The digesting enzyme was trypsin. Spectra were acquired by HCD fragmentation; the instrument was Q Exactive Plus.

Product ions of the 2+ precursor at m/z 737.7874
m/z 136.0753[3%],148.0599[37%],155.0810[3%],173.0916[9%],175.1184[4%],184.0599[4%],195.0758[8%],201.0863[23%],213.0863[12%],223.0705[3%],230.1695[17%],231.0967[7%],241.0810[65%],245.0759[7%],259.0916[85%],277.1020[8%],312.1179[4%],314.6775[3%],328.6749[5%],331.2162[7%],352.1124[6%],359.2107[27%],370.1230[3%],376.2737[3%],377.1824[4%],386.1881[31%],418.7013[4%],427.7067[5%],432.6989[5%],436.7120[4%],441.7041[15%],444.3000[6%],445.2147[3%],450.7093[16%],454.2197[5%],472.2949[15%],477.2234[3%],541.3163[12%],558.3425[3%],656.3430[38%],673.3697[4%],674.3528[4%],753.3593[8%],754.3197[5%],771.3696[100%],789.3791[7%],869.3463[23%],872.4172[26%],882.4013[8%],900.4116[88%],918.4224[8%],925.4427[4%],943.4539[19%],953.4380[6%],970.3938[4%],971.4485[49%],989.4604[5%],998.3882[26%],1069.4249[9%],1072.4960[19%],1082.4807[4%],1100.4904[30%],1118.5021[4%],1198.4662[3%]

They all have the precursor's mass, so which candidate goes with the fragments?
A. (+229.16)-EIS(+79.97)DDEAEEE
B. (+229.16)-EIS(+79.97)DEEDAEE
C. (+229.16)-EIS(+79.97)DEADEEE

Answer: A
For the b and y ions, the match counts are 9 for A, 6 for B and 7 for C.

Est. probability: 99%
Ion assignments:
b5-98	771.3696
b6-98	900.4116
y2-18	259.0916
b7-98	971.4485
b4-98	656.3430
y1	148.0599
b8-98	1100.4904
b1	359.2107
b6	998.3882
b5	869.3463
EA internal	201.0863
cleaved tag	230.1695
b2	472.2949
b3-98	541.3163
b7	1069.4249
EA-28 internal	173.0916
y2	277.1020
DE internal	245.0759
a1	331.2162
a2	444.3000
b4	754.3197
a6	970.3938
b8	1198.4662